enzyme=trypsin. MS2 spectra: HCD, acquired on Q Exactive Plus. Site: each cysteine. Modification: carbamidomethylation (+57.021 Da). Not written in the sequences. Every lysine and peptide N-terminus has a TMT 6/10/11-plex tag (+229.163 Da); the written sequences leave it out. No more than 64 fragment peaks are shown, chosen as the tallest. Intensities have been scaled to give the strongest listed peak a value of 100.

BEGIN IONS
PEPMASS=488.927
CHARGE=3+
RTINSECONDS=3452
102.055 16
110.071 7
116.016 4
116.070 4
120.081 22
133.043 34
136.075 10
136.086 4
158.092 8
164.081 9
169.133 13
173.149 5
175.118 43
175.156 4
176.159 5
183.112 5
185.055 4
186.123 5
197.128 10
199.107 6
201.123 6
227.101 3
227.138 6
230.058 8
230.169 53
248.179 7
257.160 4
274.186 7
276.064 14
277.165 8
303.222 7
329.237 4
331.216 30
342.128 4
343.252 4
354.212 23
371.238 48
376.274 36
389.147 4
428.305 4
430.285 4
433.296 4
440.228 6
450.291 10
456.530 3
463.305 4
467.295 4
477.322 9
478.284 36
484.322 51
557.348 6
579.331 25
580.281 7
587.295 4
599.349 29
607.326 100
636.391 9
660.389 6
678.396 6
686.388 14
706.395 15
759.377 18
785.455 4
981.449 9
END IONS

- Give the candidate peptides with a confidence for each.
  TFEVCDLPVR, probability 0.99

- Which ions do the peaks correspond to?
  m/z 102.06: imm. E
m/z 120.08: imm. F
m/z 133.04: imm. C(cam)
m/z 158.09: y1-NH3+
m/z 169.13: int(PV-CO)
m/z 175.12: y1+
m/z 186.12: y3++
m/z 197.13: int(PV)
m/z 230.17: tag ion
m/z 257.16: y2-NH3+
m/z 274.19: y2+
m/z 276.06: int(CD)
m/z 303.22: a1+
m/z 331.22: b1+
m/z 354.21: y3-NH3+
m/z 371.24: y3+
m/z 389.15: int(EVC)
m/z 450.29: a2+
m/z 467.30: y4-NH3+
m/z 478.28: b2+
m/z 484.32: y4+
m/z 579.33: a3+
m/z 599.35: y5+
m/z 607.33: b3+
m/z 678.40: a4+
m/z 706.40: b4+
m/z 759.38: y6+
m/z 981.45: b6+

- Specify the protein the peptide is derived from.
  Coatomer subunit beta' (Copb2, O55029), residues 52 to 61.

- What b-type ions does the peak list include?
  b1, b2, b3, b4 and b6.

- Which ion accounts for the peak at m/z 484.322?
  mz=484.322; ion=y4+; description=the last 4 residues (LPVR), charge 1+